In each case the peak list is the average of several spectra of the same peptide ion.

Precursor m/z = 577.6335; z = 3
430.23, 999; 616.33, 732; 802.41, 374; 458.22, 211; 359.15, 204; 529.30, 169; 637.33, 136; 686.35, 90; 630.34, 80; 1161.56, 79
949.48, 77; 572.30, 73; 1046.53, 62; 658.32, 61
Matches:
* DSVGVIGGPFWSVPTGR (very high)
PTMs: none
Formula: C79H119N21O23
Monoisotopic mass: 1729.8788 Da
Cleavages seen: 8 of 16
Stretches of unproven order: D1-G4, I6-G8, P14-R17
Interpreted peaks:
| m/z | ion |
|---|---|
| 430.23 | y4 |
| 529.30 | y5 |
| 616.33 | y6 |
| 802.41 | y7 |
| 949.48 | y8 |
| 1046.53 | y9 |
| 637.33 | y12^2 |
| 359.15 | b4 |
| 458.22 | b5 |

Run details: Derived from Zea mays. The spectra were recorded with CID fragmentation.